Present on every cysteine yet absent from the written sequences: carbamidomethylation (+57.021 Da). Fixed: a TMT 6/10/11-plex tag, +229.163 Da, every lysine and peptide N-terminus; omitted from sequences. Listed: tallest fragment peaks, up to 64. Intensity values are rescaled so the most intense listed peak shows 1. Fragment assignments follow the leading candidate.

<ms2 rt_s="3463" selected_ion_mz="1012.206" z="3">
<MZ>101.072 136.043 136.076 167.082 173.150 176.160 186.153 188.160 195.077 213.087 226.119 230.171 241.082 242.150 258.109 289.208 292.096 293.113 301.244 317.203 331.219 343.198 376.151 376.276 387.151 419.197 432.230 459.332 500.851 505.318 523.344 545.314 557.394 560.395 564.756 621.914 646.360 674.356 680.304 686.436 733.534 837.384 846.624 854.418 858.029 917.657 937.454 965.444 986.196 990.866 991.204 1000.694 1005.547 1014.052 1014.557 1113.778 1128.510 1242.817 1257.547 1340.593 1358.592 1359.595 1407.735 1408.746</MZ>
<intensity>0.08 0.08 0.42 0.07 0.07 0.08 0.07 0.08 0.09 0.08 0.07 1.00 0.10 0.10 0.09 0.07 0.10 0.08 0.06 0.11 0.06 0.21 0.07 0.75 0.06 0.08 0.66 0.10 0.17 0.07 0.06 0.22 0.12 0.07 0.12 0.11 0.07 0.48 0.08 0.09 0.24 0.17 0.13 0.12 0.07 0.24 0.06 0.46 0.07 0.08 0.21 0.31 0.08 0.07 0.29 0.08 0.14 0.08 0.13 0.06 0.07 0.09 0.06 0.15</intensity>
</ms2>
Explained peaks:
230.171 → tag ion
376.276 → y1
432.230 → b2
674.356 → b4
965.444 → b6
136.076 → immonium Y
1000.694 → y5-CH4SO
917.657 → y4
733.534 → y2
545.314 → b3
991.204 → parent-CH4SO 3+ M+1
343.198 → TLQ internal
837.384 → b5
1128.510 → b7
1257.547 → b8
846.624 → y3
317.203 → b1
242.150 → LQ internal
292.096 → M[+31.9898]Q internal
459.332 → y4 2+
1359.595 → b9 M+1
258.109 → QE internal
293.113 → YE internal
101.072 → immonium Q
1242.817 → y7-CH4SO
990.866 → parent-CH4SO 3+
1113.778 → y6-CH4SO
1358.592 → b9
289.208 → a1
646.360 → a4
387.151 → QEE internal
937.454 → a6
1340.593 → b9-H2O
Peptide candidates:
1) SDLEM[+31.9898]QYETLQEELM[+15.9949]ALKK 0.90
PTMs: dioxidation on M5 and oxidation on M15; Calculated monoisotopic mass: 3033.5859 Da; Cleavages seen: 13 of 18; Protein match: Keratin, type I cytoskeletal 9 (KRT9, P35527); Species: Homo sapiens

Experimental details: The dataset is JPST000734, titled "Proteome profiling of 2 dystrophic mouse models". Biological source: Mus musculus. Cleaved with trypsin. Instrument: Q Exactive; fragmentation: HCD.